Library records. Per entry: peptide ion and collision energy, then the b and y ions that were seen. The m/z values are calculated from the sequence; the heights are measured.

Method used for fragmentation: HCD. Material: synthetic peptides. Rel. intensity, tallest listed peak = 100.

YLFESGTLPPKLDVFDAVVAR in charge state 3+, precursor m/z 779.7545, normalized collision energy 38
175.119 (14%) y1
246.156 (3%) y2
277.155 (42%) b2
345.224 (6%) y3
424.223 (5%) b3
444.293 (6%) y4
515.330 (46%) y5
616.854 (5%) y11++
630.357 (14%) y6
665.380 (20%) y12++
713.906 (100%) y13++
770.448 (2%) y14++
777.425 (20%) y7
849.483 (2%) y16++
876.494 (21%) y8
892.999 (4%) y17++
957.520 (2%) y18++
991.521 (20%) y9
1031.054 (3%) y19++
1104.605 (19%) y10
1232.700 (8%) y11
1329.753 (23%) y12
1426.805 (45%) y13

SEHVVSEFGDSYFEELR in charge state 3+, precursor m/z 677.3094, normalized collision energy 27
175.119 (8%) y1
217.082 (4%) b2
288.203 (13%) y2
347.182 (8%) y5++
354.141 (9%) b3
384.680 (2%) b7++
417.246 (16%) y3
428.714 (6%) y6++
453.209 (16%) b4
458.214 (2%) b8++
472.230 (2%) y7++
486.725 (3%) b9++
529.743 (1%) y8++
544.238 (6%) b10++
546.288 (44%) y4
552.278 (23%) b5
587.754 (8%) b11++
631.788 (3%) y10++
639.310 (7%) b6
669.286 (2%) b12++
693.357 (100%) y5
742.820 (1%) b13++
768.352 (21%) b7
856.420 (32%) y6
915.421 (12%) b8
943.452 (21%) y7
972.442 (6%) b9
1058.479 (8%) y8
1087.469 (8%) b10
1115.500 (14%) y9
1174.501 (11%) b11
1262.569 (2%) y10
1337.564 (3%) b12

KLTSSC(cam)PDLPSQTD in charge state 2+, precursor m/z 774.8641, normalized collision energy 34
134.045 (28%) y1
235.092 (76%) y2
242.186 (9%) b2
343.234 (12%) b3
363.151 (16%) y3
430.266 (6%) b4
445.208 (6%) b8++
450.183 (7%) y4
501.750 (5%) b9++
517.298 (10%) b5
547.236 (100%) y5
660.320 (12%) y6
677.329 (41%) b6
708.345 (2%) b13++
774.381 (21%) b7
872.400 (10%) y8
889.408 (49%) b8
1002.492 (88%) b9
1099.545 (1%) b10
1186.577 (8%) b11
1314.636 (5%) b12

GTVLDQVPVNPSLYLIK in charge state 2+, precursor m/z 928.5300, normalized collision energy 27
147.113 (1%) y1
258.145 (5%) b3
260.197 (1%) y2
371.229 (3%) b4
373.281 (1%) y3
486.256 (3%) b5
536.344 (3%) y4
572.342 (2%) y10++
614.314 (5%) b6
713.383 (14%) b7
833.513 (8%) y7
909.504 (1%) b9
947.556 (4%) y8
1023.547 (1%) b10
1046.625 (1%) y9
1143.677 (100%) y10
1242.746 (11%) y11
1370.804 (5%) y12
1485.831 (7%) y13
1598.915 (1%) y14

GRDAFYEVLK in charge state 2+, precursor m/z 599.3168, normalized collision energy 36
147.113 (30%) y1
214.130 (2%) b2
260.197 (20%) y2
329.157 (3%) b3
355.666 (2%) b6++
359.265 (4%) y3
400.194 (2%) b4
420.188 (2%) b7++
469.722 (1%) b8++
488.308 (2%) y4
547.262 (12%) b5
651.371 (1%) y5
710.326 (19%) b6
798.440 (1%) y6
839.368 (100%) b7
869.477 (1%) y7
938.437 (32%) b8
984.504 (2%) y8
1051.521 (7%) b9

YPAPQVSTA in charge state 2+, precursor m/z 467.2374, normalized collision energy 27
191.103 (100%) y2
261.123 (27%) b2
278.135 (12%) y3
557.272 (68%) b5
656.340 (93%) b6
743.372 (27%) b7
844.420 (18%) b8

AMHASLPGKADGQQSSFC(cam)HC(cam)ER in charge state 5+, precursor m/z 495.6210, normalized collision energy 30
175.119 (22%) y1
301.129 (16%) y4++
304.162 (11%) y2
306.152 (4%) b6++
340.144 (39%) b3
381.145 (36%) y5++
383.189 (5%) b8++
411.181 (30%) b4
454.679 (40%) y6++
464.192 (41%) y3
498.195 (99%) y7++
498.213 (99%) b5
540.269 (12%) b11++
541.711 (100%) y8++
568.779 (6%) b12++
601.251 (68%) y4
605.740 (14%) y9++
611.297 (46%) b6
621.934 (17%) y16+++
632.809 (13%) b13++
755.794 (5%) y12++
761.282 (62%) y5
765.371 (5%) b8
791.312 (7%) y13++
908.350 (22%) y6
995.382 (16%) y7
1082.414 (5%) y8

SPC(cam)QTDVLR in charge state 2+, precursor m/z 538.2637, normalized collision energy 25
175.119 (14%) y1
185.092 (17%) b2
288.203 (6%) y2
345.123 (9%) b3
387.271 (11%) y3
446.221 (51%) y7++
473.181 (9%) b4
494.748 (100%) y8++
502.298 (11%) y4
574.229 (3%) b5
603.346 (36%) y5
689.256 (4%) b6
731.405 (35%) y6
788.324 (2%) b7
891.435 (43%) y7
901.408 (3%) b8
988.488 (1%) y8

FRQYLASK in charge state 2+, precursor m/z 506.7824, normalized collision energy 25
147.113 (49%) y1
234.145 (70%) y2
298.153 (2%) b4++
304.177 (8%) b2
305.182 (28%) y3
354.695 (4%) b5++
390.214 (7%) b6++
418.266 (5%) y4
432.235 (4%) b3
433.248 (2%) y7++
433.730 (8%) b7++
595.299 (12%) b4
708.383 (44%) b5
709.388 (23%) y6
779.420 (100%) b6
866.452 (71%) b7

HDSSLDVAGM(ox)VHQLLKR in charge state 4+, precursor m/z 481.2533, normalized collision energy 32
175.119 (18%) y1
303.214 (7%) y2
340.125 (12%) b3
366.546 (5%) y9+++
390.225 (11%) y10+++
397.753 (17%) y6++
416.298 (6%) y3
427.157 (18%) b4
447.288 (11%) y7++
520.805 (9%) y8++
529.382 (8%) y4
540.241 (14%) b5
549.316 (82%) y9++
557.307 (4%) y15+++
584.835 (100%) y10++
634.369 (15%) y11++
655.268 (98%) b6
657.441 (10%) y5
691.882 (10%) y12++
754.337 (26%) b7
794.500 (15%) y6

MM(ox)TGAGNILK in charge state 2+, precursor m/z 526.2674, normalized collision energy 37
147.113 (50%) y1
260.197 (40%) y2
279.083 (57%) b2
336.706 (3%) y7++
373.281 (13%) y3
380.131 (6%) b3
487.324 (4%) y4
508.189 (3%) b5
544.345 (31%) y5
615.382 (22%) y6
672.404 (85%) y7
679.254 (9%) b7
773.452 (100%) y8
792.338 (4%) b8
920.487 (10%) y9

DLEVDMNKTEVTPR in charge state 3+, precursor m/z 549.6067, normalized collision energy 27
175.119 (1%) y1
229.118 (33%) b2
272.172 (4%) y2
351.693 (1%) y6++
358.161 (18%) b3
373.219 (8%) y3
415.740 (2%) y7++
457.229 (2%) b4
472.288 (11%) y4
472.762 (5%) y8++
538.282 (14%) y9++
572.256 (1%) b5
595.795 (49%) y10++
601.330 (8%) y5
645.330 (63%) y11++
688.324 (1%) b12++
702.378 (14%) y6
709.851 (100%) y12++
766.393 (1%) y13++
830.473 (3%) y7
944.516 (3%) y8
1046.482 (1%) b9
1075.556 (1%) y9
1175.525 (1%) b10
1190.583 (1%) y10